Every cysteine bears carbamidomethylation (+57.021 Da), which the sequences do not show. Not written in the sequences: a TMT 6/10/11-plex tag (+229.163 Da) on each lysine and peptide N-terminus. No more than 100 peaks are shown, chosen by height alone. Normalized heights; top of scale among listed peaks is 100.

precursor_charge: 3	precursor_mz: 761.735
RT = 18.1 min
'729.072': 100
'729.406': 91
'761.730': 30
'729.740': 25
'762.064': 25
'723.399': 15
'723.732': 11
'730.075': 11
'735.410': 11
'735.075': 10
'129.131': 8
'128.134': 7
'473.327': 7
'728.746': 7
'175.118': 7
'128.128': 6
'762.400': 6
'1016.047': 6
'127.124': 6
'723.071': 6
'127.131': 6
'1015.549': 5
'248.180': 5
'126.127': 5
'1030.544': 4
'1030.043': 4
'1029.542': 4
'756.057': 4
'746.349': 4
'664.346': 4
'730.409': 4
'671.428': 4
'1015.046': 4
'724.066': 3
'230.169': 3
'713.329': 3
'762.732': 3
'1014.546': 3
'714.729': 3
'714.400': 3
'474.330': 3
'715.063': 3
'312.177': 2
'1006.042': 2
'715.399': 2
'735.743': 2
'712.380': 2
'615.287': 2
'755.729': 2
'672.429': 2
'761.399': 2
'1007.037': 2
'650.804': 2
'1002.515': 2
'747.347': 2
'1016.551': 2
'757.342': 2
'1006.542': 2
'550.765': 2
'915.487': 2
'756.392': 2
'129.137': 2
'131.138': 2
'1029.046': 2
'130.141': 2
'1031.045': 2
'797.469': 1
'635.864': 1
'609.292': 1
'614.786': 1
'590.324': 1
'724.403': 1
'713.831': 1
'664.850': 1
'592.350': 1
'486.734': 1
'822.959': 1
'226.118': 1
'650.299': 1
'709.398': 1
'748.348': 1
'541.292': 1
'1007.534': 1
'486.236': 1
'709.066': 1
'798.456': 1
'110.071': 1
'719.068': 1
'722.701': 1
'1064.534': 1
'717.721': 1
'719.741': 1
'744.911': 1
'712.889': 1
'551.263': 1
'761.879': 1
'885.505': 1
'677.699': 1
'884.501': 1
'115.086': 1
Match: NQS(ph)RKESPVENTTVR (90%)
Modifications: phosphorylation on S3; Calculated monoisotopic mass: 2282.1786 Da; Intensity explained: 66%; Backbone bonds with an ion: 6 of 14; Protein: Uncharacterized protein unm_hu7910 isoform X1 (unm_hu7910, A0AB32TW60); Location: 9-23; Measured neutral mass: 2282.183 Da
Peak annotations: y1 = 175.118, y5 = 590.324, y8 = 915.487, y9 = 1002.515, y11++ = 744.911, y12++ = 822.959, b3-H3PO4 = 541.292, b6-H3PO4++ = 592.350, b7-H3PO4++ = 635.864, b14-H3PO4++ = 1006.042, prec-H3PO4+++ = 729.072, prec-H2O+++ = 755.729, prec-NH3+++ = 756.057, prec+++ = 761.730, cleaved tag = 230.169, tag reporter = 126.127, tag reporter = 127.124, tag reporter = 127.131, tag reporter = 128.128, tag reporter = 128.134, tag reporter = 129.131, tag reporter = 129.137, tag reporter = 130.141, tag reporter = 131.138, prec-H3PO4+++ M+1 = 729.406, prec-H3PO4+++ M+2 = 729.740, prec-H3PO4+++ M+3 = 730.075, prec-NH3+++ M+1 = 756.392, prec+++ M+1 = 762.064, prec+++ M+2 = 762.400, prec+++ M+3 = 762.732, b14-H3PO4++ M+1 = 1006.542, b14-H3PO4++ M+2 = 1007.037, b14-H3PO4++ M+3 = 1007.534

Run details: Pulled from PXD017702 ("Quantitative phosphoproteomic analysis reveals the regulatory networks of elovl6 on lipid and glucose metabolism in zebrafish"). Sample origin: Danio rerio. Digest: trypsin. Spectra from Q Exactive Plus, fragmentation method HCD.